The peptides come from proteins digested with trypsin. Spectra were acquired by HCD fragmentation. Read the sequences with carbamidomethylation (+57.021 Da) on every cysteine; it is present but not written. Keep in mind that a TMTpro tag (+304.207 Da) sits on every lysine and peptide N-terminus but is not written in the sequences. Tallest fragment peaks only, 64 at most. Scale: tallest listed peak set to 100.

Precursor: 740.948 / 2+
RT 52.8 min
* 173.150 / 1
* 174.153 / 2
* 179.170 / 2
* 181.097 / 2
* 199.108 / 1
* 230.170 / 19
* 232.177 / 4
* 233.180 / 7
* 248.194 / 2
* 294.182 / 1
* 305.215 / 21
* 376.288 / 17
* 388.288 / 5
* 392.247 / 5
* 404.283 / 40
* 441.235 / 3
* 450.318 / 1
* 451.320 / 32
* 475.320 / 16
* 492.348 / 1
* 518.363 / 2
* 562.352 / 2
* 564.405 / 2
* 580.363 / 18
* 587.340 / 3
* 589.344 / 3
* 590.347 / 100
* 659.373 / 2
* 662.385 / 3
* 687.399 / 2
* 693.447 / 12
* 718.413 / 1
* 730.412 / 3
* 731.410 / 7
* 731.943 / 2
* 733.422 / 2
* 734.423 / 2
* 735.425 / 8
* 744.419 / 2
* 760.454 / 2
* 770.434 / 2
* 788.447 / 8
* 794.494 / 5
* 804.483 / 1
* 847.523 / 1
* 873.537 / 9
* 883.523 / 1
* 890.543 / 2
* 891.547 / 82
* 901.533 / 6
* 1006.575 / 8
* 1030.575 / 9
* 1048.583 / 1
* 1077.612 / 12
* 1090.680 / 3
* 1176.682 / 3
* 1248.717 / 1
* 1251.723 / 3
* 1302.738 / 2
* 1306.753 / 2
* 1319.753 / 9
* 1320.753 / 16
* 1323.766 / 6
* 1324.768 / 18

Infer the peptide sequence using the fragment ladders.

The precursor has m/z 740.948 and charge 2+, which gives a neutral mass of 1479.881 Da.

y ions in order from the C-terminus, measured from water plus a proton (19.018):
y1 451.320: +432.302 = K(+304.21)
y2 580.363: +129.043 = E
y3 693.447: +113.084 = L/I
y4 794.494: +101.047 = T
y5 891.547: +97.053 = P
y6 1006.575: +115.028 = D
y7 1077.612: +71.037 = A
MH+ minus the last y ion: 403.28 = V with the terminal +304.21

Stepping through the b ions from the N-terminus, beginning from a proton (1.007):
b1 404.283: +403.276 = V with the terminal +304.21
b2 475.320: +71.037 = A
b3 590.347: +115.027 = D
b4 687.399: +97.052 = P
b5 788.447: +101.048 = T
b6 901.533: +113.086 = L/I
b7 1030.575: +129.042 = E
Last b ion to whole peptide (MH+, less water): 432.30 = K(+304.21)

The peptide matched here is VADPTLEK; its mass is calculated as 1479.879 Da. The mass differences alone cannot distinguish L from I.

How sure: 0.99
Marked peaks: y(1)+ 451.320, y(2)+ 580.363, y(3)+ 693.447, y(4)+ 794.494, y(5)+ 891.547, y(6)+ 1006.575, y(7)+ 1077.612, b(1)+ 404.283, b(2)+ 475.320, b(3)+ 590.347, b(4)+ 687.399, b(5)+ 788.447, b(6)+ 901.533, b(7)+ 1030.575, y(5)-H2O+ 873.537, b(5)-H2O+ 770.434, b(6)-H2O+ 883.523, a(1)+ 376.288, a(3)+ 562.352, a(5)+ 760.454, precursor-H2O++ 731.943, internal-PT-H2O 181.097, internal-PT 199.108, internal-PTLE 441.235, intact tag 305.215